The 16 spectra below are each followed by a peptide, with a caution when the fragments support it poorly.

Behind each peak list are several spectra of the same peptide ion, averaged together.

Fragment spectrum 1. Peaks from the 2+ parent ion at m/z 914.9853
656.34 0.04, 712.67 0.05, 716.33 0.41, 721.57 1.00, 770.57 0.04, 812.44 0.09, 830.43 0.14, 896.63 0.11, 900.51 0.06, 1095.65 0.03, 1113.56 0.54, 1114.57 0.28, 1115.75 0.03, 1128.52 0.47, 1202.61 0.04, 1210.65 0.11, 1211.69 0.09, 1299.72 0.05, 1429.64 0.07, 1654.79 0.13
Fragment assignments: 830.43 y7 | 1113.56 y10 | 721.57 y13++ | 716.33 b5 | 900.51 b7 | 1128.52 b9 | 1299.72 b11 | 1654.79 b14 | 1095.65 y10-H2O | 1210.65 y11-H2O | 712.67 y13-H2O++ | 812.44 b6-NH3 or y7-H2O | 1114.57 y10 iso1 | 1211.69 y11-H2O iso1
Best hit: [+144.1021]-NEGRDLAVEGNEIIR, confident, 99%
Modified residues: an iTRAQ 4-plex tag on the N-terminus
Protein match: Ribulose bisphosphate carboxylase large chain (rbcL, O03042)

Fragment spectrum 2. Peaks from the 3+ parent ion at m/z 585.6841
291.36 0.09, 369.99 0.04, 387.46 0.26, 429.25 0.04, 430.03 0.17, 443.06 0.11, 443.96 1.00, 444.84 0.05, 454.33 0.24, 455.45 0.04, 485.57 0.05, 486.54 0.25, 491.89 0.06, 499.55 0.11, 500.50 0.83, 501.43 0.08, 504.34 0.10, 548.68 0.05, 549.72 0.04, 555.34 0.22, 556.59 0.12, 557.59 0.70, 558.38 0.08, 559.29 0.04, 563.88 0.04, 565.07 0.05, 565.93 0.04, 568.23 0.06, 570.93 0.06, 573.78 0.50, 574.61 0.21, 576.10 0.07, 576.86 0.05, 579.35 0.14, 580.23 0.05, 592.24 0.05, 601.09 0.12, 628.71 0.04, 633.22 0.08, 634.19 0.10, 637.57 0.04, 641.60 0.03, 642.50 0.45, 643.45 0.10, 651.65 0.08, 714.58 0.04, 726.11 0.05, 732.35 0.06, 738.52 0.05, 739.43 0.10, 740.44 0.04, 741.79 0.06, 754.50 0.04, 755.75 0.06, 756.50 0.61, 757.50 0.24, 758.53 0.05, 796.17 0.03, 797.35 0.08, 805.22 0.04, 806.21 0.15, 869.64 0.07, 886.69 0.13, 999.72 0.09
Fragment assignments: 291.36 y1 | 454.33 y2 | 555.34 y3 | 642.50 y4 | 756.50 y5 | 387.46 b4++ | 886.69 b5 | 443.96 b5++ | 999.72 b6 | 500.50 b6++ | 557.59 b7++ | 601.09 b8++ | 651.65 b9++ | 739.43 y5-NH3 | 455.45 y2 iso1 | 643.45 y4 iso1 | 740.44 y5-NH3 iso1 | 757.50 y5 iso1
Best hit: [+144.1021]-EK[+144.1021]LNLINSTYK[+144.1021], confident, 99%
Modified residues: an iTRAQ 4-plex tag on the N-terminus, an iTRAQ 4-plex tag on K2 and an iTRAQ 4-plex tag on K11
Protein match: ATP synthase subunit b, chloroplastic (atpF, P56759)

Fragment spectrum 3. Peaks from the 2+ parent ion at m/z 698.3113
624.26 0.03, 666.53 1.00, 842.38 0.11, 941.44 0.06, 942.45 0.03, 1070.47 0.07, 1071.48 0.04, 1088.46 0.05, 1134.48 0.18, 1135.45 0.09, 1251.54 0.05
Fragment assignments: 624.26 y5 | 842.38 y7 | 941.44 y8 | 1088.46 y9 | 1134.48 b8 | 1070.47 y9-H2O | 942.45 y8 iso1 | 1135.45 b8 iso1
Best hit: [+144.1021]-YM[+15.9949]VFAC[+57.0215]SDSR, confident, 99%
Modified residues: an iTRAQ 4-plex tag on the N-terminus, oxidation on M2 and carbamidomethylation on C6

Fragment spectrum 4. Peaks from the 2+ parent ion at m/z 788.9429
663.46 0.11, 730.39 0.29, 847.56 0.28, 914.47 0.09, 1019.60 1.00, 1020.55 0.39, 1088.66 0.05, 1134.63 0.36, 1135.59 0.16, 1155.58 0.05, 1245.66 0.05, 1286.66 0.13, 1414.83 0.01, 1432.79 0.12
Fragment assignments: 663.46 y5 | 847.56 y7 | 1019.60 y9 | 1134.63 y10 | 730.39 b6 | 914.47 b8 | 1286.66 b12 | 1245.66 y11-NH3 | 1155.58 b11-H2O | 1020.55 y9 iso1 | 1135.59 y10 iso1
Best hit: [+144.1021]-GLQN[+0.9840]GDIATSAIK[+144.1021], probable, 90%
Modified residues: an iTRAQ 4-plex tag on the N-terminus, deamidation on N4 and an iTRAQ 4-plex tag on K13
Protein match: Ferredoxin-dependent glutamate synthase 1, chloroplastic/mitochondrial (GLU1, Q9ZNZ7)

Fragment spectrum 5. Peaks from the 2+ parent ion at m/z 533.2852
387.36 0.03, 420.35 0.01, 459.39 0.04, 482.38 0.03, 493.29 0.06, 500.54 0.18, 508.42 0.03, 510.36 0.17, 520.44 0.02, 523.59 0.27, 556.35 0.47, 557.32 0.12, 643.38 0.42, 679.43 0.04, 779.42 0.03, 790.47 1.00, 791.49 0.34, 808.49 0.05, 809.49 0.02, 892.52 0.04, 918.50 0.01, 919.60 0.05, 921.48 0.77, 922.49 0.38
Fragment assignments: 459.39 y4 | 556.35 y5 | 643.38 y6 | 790.47 y7 | 510.36 b3 | 493.29 b3-NH3 | 482.38 a3 | 557.32 y5 iso1 | 791.49 y7 iso1
Best hit: [+144.1021]-MFSPGNLR, confident, 99%
Modified residues: an iTRAQ 4-plex tag on the N-terminus
Protein match: Sedoheptulose-1,7-bisphosphatase, chloroplastic (At3g55800, P46283)

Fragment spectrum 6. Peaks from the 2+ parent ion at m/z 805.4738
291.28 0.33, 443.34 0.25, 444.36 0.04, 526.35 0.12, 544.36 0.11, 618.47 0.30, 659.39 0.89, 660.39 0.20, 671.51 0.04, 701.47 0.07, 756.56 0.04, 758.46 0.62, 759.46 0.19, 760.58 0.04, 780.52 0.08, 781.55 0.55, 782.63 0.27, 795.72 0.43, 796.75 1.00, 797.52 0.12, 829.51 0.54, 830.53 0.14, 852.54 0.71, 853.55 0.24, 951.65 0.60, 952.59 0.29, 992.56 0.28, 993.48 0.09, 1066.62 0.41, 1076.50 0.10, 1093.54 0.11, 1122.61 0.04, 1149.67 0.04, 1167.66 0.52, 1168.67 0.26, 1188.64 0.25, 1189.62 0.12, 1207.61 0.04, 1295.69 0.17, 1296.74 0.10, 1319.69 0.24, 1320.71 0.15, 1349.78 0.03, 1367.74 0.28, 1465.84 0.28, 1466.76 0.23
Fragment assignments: 291.28 y1 | 618.47 y4 | 781.55 y5 | 852.54 y6 | 951.65 y7 | 1066.62 y8 | 1167.66 y9 | 1295.69 y10 | 443.34 b3 | 544.36 b4 | 659.39 b5 | 758.46 b6 | 829.51 b7 | 992.56 b8 | 1093.54 b9 | 1319.69 b11 | 1149.67 y9-H2O | 1349.78 y11-NH3 | 526.35 b4-H2O | 1076.50 b9-NH3 | 1188.64 b10-H2O | 796.75 prec-H2O++ | 444.36 b3 iso1 | 660.39 b5 iso1 | 759.46 b6 iso1 | 782.63 y5 iso1 | 830.53 b7 iso1 | 853.55 y6 iso1 | 952.59 y7 iso1 | 993.48 b8 iso1 | 1168.67 y9 iso1 | 1296.74 y10 iso1 | 1320.71 b11 iso1
Best hit: [+144.1021]-VAQTDVAYTLIK[+144.1021], confident, 99%
Modified residues: an iTRAQ 4-plex tag on the N-terminus and an iTRAQ 4-plex tag on K12
Protein match: Protein PLASTID TRANSCRIPTIONALLY ACTIVE 16, chloroplastic (PTAC16, Q9STF2)

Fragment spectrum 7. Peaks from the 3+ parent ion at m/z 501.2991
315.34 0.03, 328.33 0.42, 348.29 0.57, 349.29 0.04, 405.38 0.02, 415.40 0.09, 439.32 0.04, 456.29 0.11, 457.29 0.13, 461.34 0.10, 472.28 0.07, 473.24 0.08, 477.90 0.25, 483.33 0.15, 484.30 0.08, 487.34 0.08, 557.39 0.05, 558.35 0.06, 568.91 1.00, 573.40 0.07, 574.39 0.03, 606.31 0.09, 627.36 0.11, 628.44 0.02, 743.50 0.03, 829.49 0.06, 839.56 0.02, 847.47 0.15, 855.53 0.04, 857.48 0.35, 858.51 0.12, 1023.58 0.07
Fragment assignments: 348.29 y2 | 461.34 y3 | 847.47 y7 | 457.29 b3 | 328.33 b5++ | 857.48 b7 | 477.90 b8++ | 606.31 b11++ | 627.36 y5-H2O | 743.50 y6-NH3 | 415.40 y7-H2O++ | 439.32 b3-H2O | 839.56 b7-H2O | 1023.58 b9-H2O | 568.91 b10-H2O++ | 858.51 b7 iso1
Best hit: [+144.1021]-LAQVVSDPSLGK[+144.1021], probable, 90%
Modified residues: an iTRAQ 4-plex tag on the N-terminus and an iTRAQ 4-plex tag on K12
Protein match: Protochlorophyllide reductase C, chloroplastic (PORC, O48741)

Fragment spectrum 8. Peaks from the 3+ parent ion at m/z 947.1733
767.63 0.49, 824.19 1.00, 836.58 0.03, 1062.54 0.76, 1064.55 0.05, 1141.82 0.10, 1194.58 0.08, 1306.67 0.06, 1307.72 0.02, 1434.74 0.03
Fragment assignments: 836.58 y6 | 1062.54 y8 | 1434.74 y12 | 1141.82 b20++ | 767.63 y13++ or b14++ | 824.19 y14++ or b15++
Best hit: [+144.1021]-LVAYHEAGHALVGALMPEYDPVAK[+144.1021], probable, 90%
Modified residues: an iTRAQ 4-plex tag on the N-terminus and an iTRAQ 4-plex tag on K24

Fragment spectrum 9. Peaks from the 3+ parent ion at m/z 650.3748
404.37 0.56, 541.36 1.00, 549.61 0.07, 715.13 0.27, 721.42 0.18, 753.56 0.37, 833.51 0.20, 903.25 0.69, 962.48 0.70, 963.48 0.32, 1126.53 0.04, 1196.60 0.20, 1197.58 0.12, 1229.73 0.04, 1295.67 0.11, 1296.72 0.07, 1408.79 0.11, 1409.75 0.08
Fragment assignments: 404.37 y2 | 541.36 y3 | 753.56 y5 | 1229.73 y9 | 715.13 y12++ | 833.51 b8 | 962.48 b9 | 1196.60 b11 | 1295.67 b12 | 1408.79 b13 | 963.48 b9 iso1 | 1197.58 b11 iso1 | 1296.72 b12 iso1 | 1409.75 b13 iso1
Best hit: [+144.1021]-YGGVGAAIEYAVLHLK[+144.1021], confident, 99%
Modified residues: an iTRAQ 4-plex tag on the N-terminus and an iTRAQ 4-plex tag on K16
Protein match: Beta carbonic anhydrase 1, chloroplastic (BCA1, P27140)

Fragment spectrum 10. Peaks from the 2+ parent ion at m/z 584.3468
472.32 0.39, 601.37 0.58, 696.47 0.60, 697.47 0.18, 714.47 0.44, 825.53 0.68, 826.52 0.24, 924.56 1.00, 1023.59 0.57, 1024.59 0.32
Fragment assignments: 696.47 y4 | 825.53 y5 | 924.56 y6 | 472.32 b3 | 601.37 b4 | 714.47 b5 | 697.47 y4 iso1 | 826.52 y5 iso1
Best hit: [+144.1021]-VVEEIYK[+144.1021], confident, 99%
Modified residues: an iTRAQ 4-plex tag on the N-terminus and an iTRAQ 4-plex tag on K7
Protein match: Glutamate--glyoxylate aminotransferase 1 (GGAT1, Q9LR30)

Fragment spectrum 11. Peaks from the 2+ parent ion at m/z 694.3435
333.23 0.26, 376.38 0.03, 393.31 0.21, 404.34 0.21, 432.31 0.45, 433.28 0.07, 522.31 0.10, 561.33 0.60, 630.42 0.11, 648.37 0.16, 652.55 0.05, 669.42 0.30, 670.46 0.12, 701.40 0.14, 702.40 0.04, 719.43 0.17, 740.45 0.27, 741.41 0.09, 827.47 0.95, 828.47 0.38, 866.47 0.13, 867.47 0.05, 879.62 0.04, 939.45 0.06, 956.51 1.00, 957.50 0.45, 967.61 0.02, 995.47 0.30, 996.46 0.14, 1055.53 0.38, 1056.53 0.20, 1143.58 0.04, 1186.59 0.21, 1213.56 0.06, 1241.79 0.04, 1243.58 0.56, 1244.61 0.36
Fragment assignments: 393.31 y3 | 522.31 y4 | 669.42 y5 | 740.45 y6 | 827.47 y7 | 956.51 y8 | 1055.53 y9 | 1186.59 y10 | 333.23 b2 | 432.31 b3 | 561.33 b4 | 648.37 b5 | 719.43 b6 | 866.47 b7 | 995.47 b8 | 1213.56 b10 | 376.38 y3-NH3 | 939.45 y8-NH3 | 630.42 b5-H2O | 701.40 b6-H2O | 404.34 a3 | 967.61 a8 | 433.28 b3 iso1 | 670.46 y5 iso1 | 741.41 y6 iso1 | 828.47 y7 iso1 | 867.47 b7 iso1 | 957.50 y8 iso1 | 996.46 b8 iso1 | 1056.53 y9 iso1
Best hit: [+144.1021]-GMVESAFEFAR, confident, 99%
Modified residues: an iTRAQ 4-plex tag on the N-terminus
Protein match: 4-hydroxy-3-methylbut-2-en-1-yl diphosphate synthase (ferredoxin), chloroplastic (ISPG, F4K0E8)

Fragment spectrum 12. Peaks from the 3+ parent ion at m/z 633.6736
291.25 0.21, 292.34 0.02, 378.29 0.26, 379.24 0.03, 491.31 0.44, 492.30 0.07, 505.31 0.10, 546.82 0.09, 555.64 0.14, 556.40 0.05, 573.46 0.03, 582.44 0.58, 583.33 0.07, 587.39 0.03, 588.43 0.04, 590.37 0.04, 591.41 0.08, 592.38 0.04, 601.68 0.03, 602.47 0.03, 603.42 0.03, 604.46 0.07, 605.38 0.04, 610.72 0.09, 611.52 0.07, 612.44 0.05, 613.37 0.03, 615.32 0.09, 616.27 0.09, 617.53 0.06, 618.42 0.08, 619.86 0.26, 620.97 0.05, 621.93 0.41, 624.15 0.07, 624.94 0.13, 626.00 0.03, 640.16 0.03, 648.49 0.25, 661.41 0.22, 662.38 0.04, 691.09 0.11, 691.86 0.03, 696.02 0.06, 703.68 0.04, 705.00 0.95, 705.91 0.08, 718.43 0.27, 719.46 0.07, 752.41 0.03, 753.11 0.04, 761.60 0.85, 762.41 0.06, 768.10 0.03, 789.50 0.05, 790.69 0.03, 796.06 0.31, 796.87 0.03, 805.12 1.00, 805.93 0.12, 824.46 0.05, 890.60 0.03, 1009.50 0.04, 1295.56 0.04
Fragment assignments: 291.25 y1 | 378.29 y2 | 491.31 y3 | 604.46 y4 | 661.41 y5 | 718.43 y6 | 789.50 y7 | 890.60 y8 | 824.46 b6 | 1009.50 b8 | 505.31 b8++ | 555.64 b9++ | 591.41 b10++ | 1295.56 b12 | 648.49 b12++ | 705.00 b13++ | 761.60 b14++ | 805.12 b15++ | 587.39 y4-NH3 | 546.82 b9-H2O++ | 582.44 b10-H2O++ | 752.41 b14-H2O++ | 796.06 b15-H2O++ | 610.72 b11-H2O++ or y11-H2O++ | 619.86 y11++ or b11++ | 379.24 y2 iso1 | 492.30 y3 iso1 | 662.38 y5 iso1 | 719.46 y6 iso1 | 790.69 y7 iso1
Best hit: [+144.1021]-SN[+0.9840]NTVYNATAGGIISK[+144.1021], possible, 50%; or [+144.1021]-SNN[+0.9840]TVYNATAGGIISK[+144.1021], possible, 45%
Same sequence; the site is what is uncertain.
Protein match: Cytochrome f (petA, P56771)

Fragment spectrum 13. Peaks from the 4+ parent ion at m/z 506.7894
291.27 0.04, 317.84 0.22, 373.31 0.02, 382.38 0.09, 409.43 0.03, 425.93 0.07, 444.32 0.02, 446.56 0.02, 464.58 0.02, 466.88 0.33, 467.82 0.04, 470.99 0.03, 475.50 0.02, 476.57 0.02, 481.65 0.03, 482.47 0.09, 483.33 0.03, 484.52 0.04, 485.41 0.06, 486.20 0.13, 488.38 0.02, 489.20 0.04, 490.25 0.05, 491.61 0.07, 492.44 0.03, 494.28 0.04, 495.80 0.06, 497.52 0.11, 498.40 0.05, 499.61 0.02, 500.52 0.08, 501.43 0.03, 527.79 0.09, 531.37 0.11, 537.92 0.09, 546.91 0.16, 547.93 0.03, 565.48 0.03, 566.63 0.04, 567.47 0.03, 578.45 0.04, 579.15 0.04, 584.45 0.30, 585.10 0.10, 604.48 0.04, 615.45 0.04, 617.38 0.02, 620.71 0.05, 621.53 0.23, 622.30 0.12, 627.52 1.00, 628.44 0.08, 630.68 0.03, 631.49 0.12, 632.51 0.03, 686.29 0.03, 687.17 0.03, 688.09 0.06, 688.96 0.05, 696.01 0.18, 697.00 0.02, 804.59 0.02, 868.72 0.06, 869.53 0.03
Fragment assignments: 291.27 y1 | 317.84 y3++ | 382.38 y4++ | 482.47 y6++ | 546.91 y7++ | 527.79 y10+++ | 584.45 y12+++ | 444.32 b3 | 466.88 b6++ | 531.37 b7++ | 631.49 b9++ | 696.01 b10++ | 537.92 y7-H2O++
Best hit: [+144.1021]-EGITK[+144.1021]DEAEEAK[+144.1021]K[+144.1021], confident, 99%
Modified residues: an iTRAQ 4-plex tag on the N-terminus, an iTRAQ 4-plex tag on K5, an iTRAQ 4-plex tag on K12 and an iTRAQ 4-plex tag on K13

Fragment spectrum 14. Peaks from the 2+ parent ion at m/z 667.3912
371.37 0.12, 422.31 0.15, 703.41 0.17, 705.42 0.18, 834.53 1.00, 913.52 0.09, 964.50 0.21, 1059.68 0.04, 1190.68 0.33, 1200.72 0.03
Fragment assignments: 422.31 y2 | 834.53 y6 | 371.37 b2 | 703.41 y5-H2O | 1059.68 y8-NH3
Best hit: [+144.1021]-LLEIQGNMK[+144.1021], probable, 90%
Modified residues: an iTRAQ 4-plex tag on the N-terminus and an iTRAQ 4-plex tag on K9
Protein match: Trigger factor-like protein TIG, Chloroplastic (TIG, Q8S9L5)

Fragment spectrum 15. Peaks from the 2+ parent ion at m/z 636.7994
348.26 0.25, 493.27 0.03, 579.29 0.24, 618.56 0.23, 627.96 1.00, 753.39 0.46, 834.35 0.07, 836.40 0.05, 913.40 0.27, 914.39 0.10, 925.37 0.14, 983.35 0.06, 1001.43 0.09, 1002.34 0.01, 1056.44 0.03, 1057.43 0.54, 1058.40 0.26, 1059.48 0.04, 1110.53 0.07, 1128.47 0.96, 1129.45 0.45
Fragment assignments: 348.26 y2 | 579.29 y4 | 753.39 y6 | 913.40 y7 | 1057.43 y9 | 925.37 b8 | 983.35 y8-NH3 | 836.40 b7-H2O | 627.96 prec-H2O++ | 914.39 y7 iso1 | 1058.40 y9 iso1
Best hit: [+144.1021]-AGSC[+57.0215]SSC[+57.0215]AGK[+144.1021], confident, 99%
Modified residues: an iTRAQ 4-plex tag on the N-terminus, carbamidomethylation on C4, carbamidomethylation on C7 and an iTRAQ 4-plex tag on K10

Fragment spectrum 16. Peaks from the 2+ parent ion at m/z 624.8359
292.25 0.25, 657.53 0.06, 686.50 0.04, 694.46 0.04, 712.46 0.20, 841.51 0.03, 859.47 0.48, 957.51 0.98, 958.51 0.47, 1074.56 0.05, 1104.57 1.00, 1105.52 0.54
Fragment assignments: 957.51 y7 | 292.25 b1 | 1074.56 b7 | 694.46 y5-NH3 | 841.51 y6-NH3 | 657.53 a4 | 958.51 y7 iso1
Best hit: [+144.1021]-FVFFNFQR, probable, 90%
Modified residues: an iTRAQ 4-plex tag on the N-terminus
Protein match: Photosystem I reaction center subunit V, chloroplastic (PSAG, Q9S7N7)

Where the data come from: Source species: Arabidopsis thaliana. The experiment used CID for fragmentation. The fragment scans are low resolution (about ±0.5 m/z).